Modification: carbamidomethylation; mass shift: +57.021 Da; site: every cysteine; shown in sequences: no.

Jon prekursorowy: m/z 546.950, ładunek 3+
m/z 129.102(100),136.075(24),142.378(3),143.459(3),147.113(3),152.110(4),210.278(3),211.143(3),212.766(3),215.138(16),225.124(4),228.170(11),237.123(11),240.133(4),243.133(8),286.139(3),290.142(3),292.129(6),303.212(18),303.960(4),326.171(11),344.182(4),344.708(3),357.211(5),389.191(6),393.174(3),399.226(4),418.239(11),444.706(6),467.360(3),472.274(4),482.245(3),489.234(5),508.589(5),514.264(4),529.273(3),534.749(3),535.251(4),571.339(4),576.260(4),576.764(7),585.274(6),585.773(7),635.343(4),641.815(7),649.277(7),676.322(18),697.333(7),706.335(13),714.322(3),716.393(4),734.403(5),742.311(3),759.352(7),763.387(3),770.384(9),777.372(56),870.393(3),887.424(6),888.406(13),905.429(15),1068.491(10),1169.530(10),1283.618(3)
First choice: VKELTYQTEEDRK, 99%
Calculated mass: 1637.8261 Da
Cleavages seen: 11 of 12
Observed mass: 1637.828 Da
Order not fixed by the main ion series: none
Ion assignments:
m/z 129.102(100) <y1-H2O>,136.075(24) <imm(Y)>,142.378(3) <?>,143.459(3) <?>,147.113(3) <y1>,152.110(4) <y2(2+)>,210.278(3) <?>,211.143(3) <b2-NH3>,212.766(3) <?>,215.138(16) <internal LT>,225.124(4) <internal EL-H2O>,228.170(11) <b2>,237.123(11) <?>,240.133(4) <?>,243.133(8) <internal EL>,286.139(3) <?>,290.142(3) <?>,292.129(6) <internal YQ>,303.212(18) <y2>,303.960(4) <?>,326.171(11) <internal ELT-H2O>,344.182(4) <internal ELT>,344.708(3) <?>,357.211(5) <b3>,389.191(6) <y6(2+)>,393.174(3) <internal TYQ>,399.226(4) <?>,418.239(11) <y3>,444.706(6) <y7-NH3(2+)>,467.360(3) <?>,472.274(4) <internal KELT>,482.245(3) <?>,489.234(5) <?>,508.589(5) <?>,514.264(4) <?>,529.273(3) <y4-H2O>,534.749(3) <y8(2+)>,535.251(4) <y8(2+) M+1>,571.339(4) <b5>,576.260(4) <y9-H2O(2+)>,576.764(7) <y9-NH3(2+)>,585.274(6) <y9(2+)>,585.773(7) <y9(2+) M+1>,635.343(4) <?>,641.815(7) <y10(2+)>,649.277(7) <?>,676.322(18) <y5>,697.333(7) <y11-H2O(2+)>,706.335(13) <y11(2+)>,714.322(3) <?>,716.393(4) <b6-H2O>,734.403(5) <b6>,742.311(3) <?>,759.352(7) <y6-H2O>,763.387(3) <?>,770.384(9) <y12(2+)>,777.372(56) <y6>,870.393(3) <?>,887.424(6) <y7-H2O>,888.406(13) <y7-NH3>,905.429(15) <y7>,1068.491(10) <y8>,1169.530(10) <y9>,1283.618(3) <?>

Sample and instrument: This one is from Mus musculus. Digestion: trypsin. MS/MS on Q Exactive HF, fragmentation by HCD.